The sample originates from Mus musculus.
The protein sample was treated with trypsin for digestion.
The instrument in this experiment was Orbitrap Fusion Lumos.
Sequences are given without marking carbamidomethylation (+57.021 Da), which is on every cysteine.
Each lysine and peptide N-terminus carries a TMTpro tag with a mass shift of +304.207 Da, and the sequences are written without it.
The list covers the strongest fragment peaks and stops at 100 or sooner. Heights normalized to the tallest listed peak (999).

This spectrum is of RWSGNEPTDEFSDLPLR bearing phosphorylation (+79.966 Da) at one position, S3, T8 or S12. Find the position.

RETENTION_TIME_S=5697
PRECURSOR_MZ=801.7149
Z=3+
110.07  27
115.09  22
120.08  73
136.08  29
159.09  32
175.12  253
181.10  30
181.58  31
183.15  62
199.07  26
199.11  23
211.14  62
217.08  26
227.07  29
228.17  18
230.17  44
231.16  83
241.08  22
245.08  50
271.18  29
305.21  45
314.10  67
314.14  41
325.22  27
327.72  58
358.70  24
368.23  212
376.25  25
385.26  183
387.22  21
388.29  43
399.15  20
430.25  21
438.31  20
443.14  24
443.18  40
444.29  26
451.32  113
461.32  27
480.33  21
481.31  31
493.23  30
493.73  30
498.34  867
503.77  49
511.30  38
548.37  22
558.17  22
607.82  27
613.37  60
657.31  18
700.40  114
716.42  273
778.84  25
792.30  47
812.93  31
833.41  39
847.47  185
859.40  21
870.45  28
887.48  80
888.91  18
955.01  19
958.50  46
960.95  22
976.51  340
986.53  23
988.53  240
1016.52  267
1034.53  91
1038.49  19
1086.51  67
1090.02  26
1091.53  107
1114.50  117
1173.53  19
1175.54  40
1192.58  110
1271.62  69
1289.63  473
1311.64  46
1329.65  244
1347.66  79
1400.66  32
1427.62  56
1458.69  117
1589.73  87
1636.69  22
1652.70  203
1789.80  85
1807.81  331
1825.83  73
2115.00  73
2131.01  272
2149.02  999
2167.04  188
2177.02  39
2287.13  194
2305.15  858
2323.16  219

What is seen for b6 at 1114.50, y10 at 1192.58 and y11 at 1289.63 fits S3 and does not fit T8. With the modification on S3 there is a fit to y7 at 847.47, y8 at 976.51 and y11 at 1289.63; with it on S12 there is not. So it is S3: RWS(ph)GNEPTDEFSDLPLR.

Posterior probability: 0.99
Peak annotations:
m/z 120.08: F immonium
m/z 159.09: W immonium
m/z 175.12: y1
m/z 181.10: internal PT-H2O
m/z 183.15: internal LP-CO
m/z 199.07: internal TD-H2O
m/z 199.11: internal PT
m/z 211.14: internal LP
m/z 217.08: internal TD
m/z 227.07: internal DE-H2O
m/z 231.16: b1++
m/z 245.08: internal DE
m/z 271.18: y2-NH3
m/z 305.21: tag ion
m/z 314.14: internal PTD
m/z 368.23: y3-NH3
m/z 385.26: y3
m/z 387.22: b4-H3PO4++
m/z 443.18: internal EPTD
m/z 461.32: b1
m/z 480.33: y4-H2O
m/z 481.31: y4-NH3
m/z 493.23: b5++
m/z 493.73: b5++ isotope
m/z 498.34: y4
m/z 607.82: b8-H3PO4++
m/z 613.37: y5
m/z 700.40: y6
m/z 716.42: b3-H3PO4
m/z 778.84: b10++
m/z 847.47: y7
m/z 887.48: b5-H3PO4
m/z 958.50: y8-H2O
m/z 960.95: b14-H3PO4++
m/z 976.51: y8
m/z 1016.52: b6-H3PO4
m/z 1086.51: a6
m/z 1091.53: y9
m/z 1114.50: b6
m/z 1192.58: y10
m/z 1271.62: y11-H2O
m/z 1289.63: y11
m/z 1329.65: b9-H3PO4
m/z 1400.66: y12-H2O
m/z 1427.62: b9
m/z 1458.69: b10-H3PO4
m/z 1589.73: y14
m/z 1807.81: b13-H3PO4